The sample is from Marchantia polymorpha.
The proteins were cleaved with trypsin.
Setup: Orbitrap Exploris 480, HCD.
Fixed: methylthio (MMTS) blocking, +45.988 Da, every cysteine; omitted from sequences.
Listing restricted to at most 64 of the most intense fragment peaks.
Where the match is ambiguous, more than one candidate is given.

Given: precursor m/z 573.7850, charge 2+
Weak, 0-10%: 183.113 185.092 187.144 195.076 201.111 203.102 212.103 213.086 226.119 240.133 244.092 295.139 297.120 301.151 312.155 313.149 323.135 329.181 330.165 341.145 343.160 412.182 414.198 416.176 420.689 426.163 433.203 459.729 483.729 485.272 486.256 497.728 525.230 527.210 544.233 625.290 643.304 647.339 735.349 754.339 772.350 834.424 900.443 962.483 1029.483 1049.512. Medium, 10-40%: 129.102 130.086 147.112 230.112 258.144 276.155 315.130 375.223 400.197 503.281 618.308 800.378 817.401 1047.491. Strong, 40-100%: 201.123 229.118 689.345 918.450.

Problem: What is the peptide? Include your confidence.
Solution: VETQADQVEK
Confidence in the match: secure
Not ruled out: n/a

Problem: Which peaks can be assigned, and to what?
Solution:
y1-18: 129.10
y1-17: 130.09
y1: 147.11
a2: 201.12
int. TQ-18: 212.10
b2: 229.12
int. TQ: 230.11
int. DQ: 244.09
y2-18: 258.14
y2: 276.16
int. TQA: 301.15
b3-18: 312.16
int. QAD: 315.13
b3: 330.17
int. DQV: 343.16
y3: 375.22
y7-18^2: 400.20
int. ADQV: 414.20
int. TQAD: 416.18
y8^2: 459.73
y4-18: 485.27
y4-17: 486.26
y4: 503.28
y5: 618.31
y6: 689.35
b7-18: 754.34
b7: 772.35
y7-17: 800.38
y7: 817.40
y8-18: 900.44
y8: 918.45
y9-18: 1029.48
y9: 1047.49

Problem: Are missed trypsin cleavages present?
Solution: No.

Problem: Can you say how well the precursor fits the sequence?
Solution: The theoretical m/z is 573.7855, which gives an error of -0.9 ppm.